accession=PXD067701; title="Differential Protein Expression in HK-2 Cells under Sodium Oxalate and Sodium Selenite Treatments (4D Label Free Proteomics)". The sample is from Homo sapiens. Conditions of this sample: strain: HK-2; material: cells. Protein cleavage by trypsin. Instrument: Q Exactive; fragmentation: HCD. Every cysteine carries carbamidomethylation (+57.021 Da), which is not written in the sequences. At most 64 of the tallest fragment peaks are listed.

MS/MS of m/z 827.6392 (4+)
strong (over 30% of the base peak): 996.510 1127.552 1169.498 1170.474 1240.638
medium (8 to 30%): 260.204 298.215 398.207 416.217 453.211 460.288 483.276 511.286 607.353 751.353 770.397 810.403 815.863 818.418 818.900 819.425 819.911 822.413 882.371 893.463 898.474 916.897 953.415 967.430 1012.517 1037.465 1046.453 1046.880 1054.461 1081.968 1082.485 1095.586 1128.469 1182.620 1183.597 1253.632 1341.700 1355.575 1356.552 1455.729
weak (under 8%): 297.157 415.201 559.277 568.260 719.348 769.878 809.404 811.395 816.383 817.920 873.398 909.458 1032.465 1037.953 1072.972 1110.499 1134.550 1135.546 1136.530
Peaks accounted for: {"b12-18": 1127.552, "y19^2": 1046.453, "y16^2": 916.897, "y17^2": 967.430, "y20^2": 1081.968, "y19-18^2": 1037.465, "y13^2": 751.353, "y14^2": 815.863, "y20-18^2": 1072.972, "y15^2": 873.398, "y19-17^2": 1037.953, "b11": 1032.465}
Candidate: ADPAFGLESSGIAGTTSDEPERIEESGNDEAR (strong, 90%)
Chemical formula: C135H211N39O58; Bond coverage: 8 of 31; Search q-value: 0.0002; From protein: SWI/SNF complex subunit SMARCC2 (SMARCC2, Q8TAQ2); Taxon: Homo sapiens; Neutral mass: 3306.528 Da